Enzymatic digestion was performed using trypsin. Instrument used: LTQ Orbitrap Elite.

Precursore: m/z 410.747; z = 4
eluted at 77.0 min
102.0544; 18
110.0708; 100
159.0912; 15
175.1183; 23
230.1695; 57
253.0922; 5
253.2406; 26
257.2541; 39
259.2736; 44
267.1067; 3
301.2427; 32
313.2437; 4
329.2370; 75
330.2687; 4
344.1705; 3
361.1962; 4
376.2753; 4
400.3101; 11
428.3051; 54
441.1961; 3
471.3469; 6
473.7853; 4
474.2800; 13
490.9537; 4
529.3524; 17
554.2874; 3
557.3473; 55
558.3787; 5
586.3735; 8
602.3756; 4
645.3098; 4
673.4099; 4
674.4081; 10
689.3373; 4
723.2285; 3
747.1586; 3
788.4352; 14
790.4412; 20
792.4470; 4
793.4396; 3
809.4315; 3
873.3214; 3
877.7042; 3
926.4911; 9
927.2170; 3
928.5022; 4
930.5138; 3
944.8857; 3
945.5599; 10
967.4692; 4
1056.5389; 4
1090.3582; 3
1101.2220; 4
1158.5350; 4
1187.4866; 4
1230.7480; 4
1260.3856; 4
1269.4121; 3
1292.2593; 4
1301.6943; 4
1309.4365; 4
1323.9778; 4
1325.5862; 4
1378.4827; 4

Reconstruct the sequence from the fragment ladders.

Precursor neutral mass is 1638.959 Da (m/z 410.747, charge state 4+).

y series from the C-terminal end, starting value H2O + H+ (19.018):
y1 175.1183: +156.1005 = R
y2 361.1962: +186.0779 = W
y3 474.2800: +113.0838 = L/I
Remaining mass between the last y ion and MH+: 1165.69 = an unassigned stretch

b ladder, read from the N-terminal end, beginning with a proton (1.007):
b1 329.2370: +328.2297 = V with the terminal +229.16
b2 428.3051: +99.0681 = V
b3 557.3473: +129.0422 = E
b5 809.4315: +252.0842 = possibly D + H (order not shown)

Across the two ladders, b 809.4315 to the complement of y 474.2800: 357.26 = K(+229.16)

Partial sequence: [TMT6plex]-VVE{252.0842}K[TMT6plex]LWR. Any L could be I.

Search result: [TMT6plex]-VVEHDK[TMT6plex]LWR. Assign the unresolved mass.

- HD: calculated 252.086, observed 252.0842
The peptide's calculated mass is 1638.961 Da.

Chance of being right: 99%
Assignments: 175.12 y1 | 361.20 y2 | 474.28 y3 | 473.79 y5 2+ | 329.24 b1 | 428.31 b2 | 557.35 b3 | 809.43 b5 | 344.17 y2-NH3 | 301.24 a1 | 400.31 a2 | 529.35 a3 | 253.09 int HD | 267.11 int EH | 471.35 int K[TMT6plex]L | 586.37 int DK[TMT6plex]L | 102.05 immonium E | 110.07 immonium H | 159.09 immonium W | 230.17 whole tag